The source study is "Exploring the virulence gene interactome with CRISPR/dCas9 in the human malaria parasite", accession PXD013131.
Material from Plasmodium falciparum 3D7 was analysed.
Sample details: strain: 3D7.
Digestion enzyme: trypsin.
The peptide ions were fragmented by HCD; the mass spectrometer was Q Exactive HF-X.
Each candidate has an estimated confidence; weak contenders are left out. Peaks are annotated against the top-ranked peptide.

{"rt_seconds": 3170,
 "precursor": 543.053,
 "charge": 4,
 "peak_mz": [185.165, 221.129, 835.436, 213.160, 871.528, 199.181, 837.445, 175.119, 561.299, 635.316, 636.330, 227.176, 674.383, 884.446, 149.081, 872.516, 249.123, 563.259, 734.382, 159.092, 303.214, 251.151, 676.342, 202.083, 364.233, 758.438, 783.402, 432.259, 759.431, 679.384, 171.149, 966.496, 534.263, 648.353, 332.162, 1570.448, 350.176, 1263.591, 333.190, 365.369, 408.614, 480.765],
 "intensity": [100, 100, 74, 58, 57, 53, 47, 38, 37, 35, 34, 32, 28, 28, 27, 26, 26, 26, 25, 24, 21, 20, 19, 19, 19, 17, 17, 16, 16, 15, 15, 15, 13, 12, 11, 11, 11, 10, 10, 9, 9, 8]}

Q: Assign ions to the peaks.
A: 175.119 is y1; 199.181 is a2; 227.176 is b2; 303.214 is y2; 364.233 is int ILH; 432.259 is y3; 561.299 is y4; 648.353 is y15(3+); 674.383 is y5; 837.445 is y6; 966.496 is y7

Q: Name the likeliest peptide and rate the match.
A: IILHLKEDQLEYLEEKR
Estimated confidence: very strong

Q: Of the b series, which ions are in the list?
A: b2.

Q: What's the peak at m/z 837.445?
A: Peak at m/z 837.445, assigned y6: the last 6 residues (YLEEKR), charge 1+.

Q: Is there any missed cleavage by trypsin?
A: 2, on the C-terminal side of K6 and K16.